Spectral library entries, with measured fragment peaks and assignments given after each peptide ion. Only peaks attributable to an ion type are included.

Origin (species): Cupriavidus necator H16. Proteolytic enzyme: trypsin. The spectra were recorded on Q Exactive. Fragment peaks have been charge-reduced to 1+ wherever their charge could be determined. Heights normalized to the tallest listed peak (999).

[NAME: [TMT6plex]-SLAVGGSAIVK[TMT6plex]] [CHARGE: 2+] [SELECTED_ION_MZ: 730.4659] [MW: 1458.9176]
- m/z:230.171; int:999; label:whole tag
- m/z:289.208; int:52; label:a1
- m/z:317.204; int:202; label:b1
- m/z:376.277; int:521; label:y1
- m/z:402.294; int:80; label:a2
- m/z:430.288; int:211; label:b2
- m/z:473.330; int:61; label:a3
- m/z:475.346; int:176; label:y2
- m/z:501.325; int:371; label:b3
- m/z:588.429; int:54; label:y3
- m/z:600.393; int:162; label:b4
- m/z:657.414; int:58; label:b5
- m/z:714.435; int:61; label:b6
- m/z:801.470; int:53; label:b7
- m/z:803.521; int:53; label:y6
- m/z:860.541; int:219; label:y7
Assignment confidence: very strong, 99%

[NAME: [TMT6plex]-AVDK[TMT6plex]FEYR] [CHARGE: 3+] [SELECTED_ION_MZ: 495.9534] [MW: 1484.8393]
- m/z:102.056; int:56; label:imm E
- m/z:112.088; int:82; label:imm R-NH3
- m/z:120.082; int:200; label:imm F
- m/z:136.077; int:231; label:imm Y
- m/z:158.094; int:112; label:y1-NH3
- m/z:175.120; int:397; label:y1
- m/z:230.172; int:734; label:whole tag
- m/z:273.214; int:67; label:a1
- m/z:301.209; int:133; label:b1
- m/z:321.158; int:81; label:y2-NH3
- m/z:338.184; int:417; label:y2
- m/z:400.278; int:53; label:b2
- m/z:515.304; int:166; label:b3
- m/z:872.565; int:206; label:b4
- m/z:971.556; int:186; label:y5
- m/z:991.637; int:104; label:a5
- m/z:1019.634; int:143; label:b5
- m/z:1120.681; int:169; label:a6
- m/z:1148.676; int:394; label:b6
- m/z:1185.648; int:53; label:y7
- m/z:1485.853; int:999; label:precursor
Assignment confidence: very strong, 99%

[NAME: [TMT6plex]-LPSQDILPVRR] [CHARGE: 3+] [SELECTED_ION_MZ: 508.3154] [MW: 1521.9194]
- m/z:101.072; int:104; label:imm Q
- m/z:112.088; int:141; label:imm R-NH3
- m/z:158.093; int:118; label:y1-NH3
- m/z:175.120; int:965; label:y1
- m/z:230.171; int:701; label:whole tag
- m/z:255.662; int:81; label:y4-NH3++
- m/z:315.261; int:196; label:a1
- m/z:343.256; int:537; label:b1
- m/z:353.232; int:104; label:int PVR
- m/z:428.180; int:150; label:int PSQD
- m/z:510.316; int:278; label:y4-NH3
- m/z:527.343; int:999; label:b3
- m/z:623.402; int:91; label:y5-NH3
- m/z:637.389; int:74; label:b4-H2O
- m/z:640.428; int:216; label:y5
- m/z:753.513; int:366; label:y6
- m/z:770.426; int:785; label:b5
- m/z:883.510; int:94; label:b6
- m/z:1180.682; int:320; label:y10
Assignment confidence: very strong, 99%